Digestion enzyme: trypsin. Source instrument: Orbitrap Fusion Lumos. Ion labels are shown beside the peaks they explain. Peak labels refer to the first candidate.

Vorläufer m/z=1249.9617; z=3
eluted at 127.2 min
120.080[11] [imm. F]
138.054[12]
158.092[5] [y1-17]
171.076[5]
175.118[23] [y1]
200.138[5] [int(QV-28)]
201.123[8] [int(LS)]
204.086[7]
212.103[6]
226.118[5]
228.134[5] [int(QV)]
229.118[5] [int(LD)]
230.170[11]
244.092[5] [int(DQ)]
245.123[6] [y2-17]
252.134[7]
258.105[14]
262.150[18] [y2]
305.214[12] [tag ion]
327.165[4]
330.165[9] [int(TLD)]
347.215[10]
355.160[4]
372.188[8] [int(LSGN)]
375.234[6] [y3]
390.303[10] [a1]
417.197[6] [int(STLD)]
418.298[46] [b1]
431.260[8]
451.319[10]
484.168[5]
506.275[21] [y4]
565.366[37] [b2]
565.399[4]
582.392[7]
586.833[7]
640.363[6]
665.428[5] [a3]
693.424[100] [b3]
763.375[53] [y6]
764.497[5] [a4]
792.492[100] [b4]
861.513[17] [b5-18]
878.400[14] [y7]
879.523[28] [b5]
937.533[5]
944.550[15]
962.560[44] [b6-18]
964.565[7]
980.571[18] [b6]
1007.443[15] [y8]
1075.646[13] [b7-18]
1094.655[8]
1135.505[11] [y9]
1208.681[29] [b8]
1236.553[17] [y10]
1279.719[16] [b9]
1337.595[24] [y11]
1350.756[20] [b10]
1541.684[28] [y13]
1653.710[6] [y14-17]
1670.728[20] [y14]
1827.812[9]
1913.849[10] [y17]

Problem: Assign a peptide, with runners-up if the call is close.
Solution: [TMTpro]-LFQVSTLDAALSGNLSGVEGFTTQEDQEMLSR - high

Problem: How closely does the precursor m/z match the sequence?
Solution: A theoretical m/z of 1249.9617 puts the error at 0.0 ppm.

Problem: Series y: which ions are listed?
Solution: y1, y2, y3, y4, y6, y7, y8, y9, y10, y11, y13, y14 and y17.

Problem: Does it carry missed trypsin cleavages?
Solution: No missed sites.

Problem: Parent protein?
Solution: DNA replication licensing factor MCM5 (Mcm5, P49718), residues 643 to 674.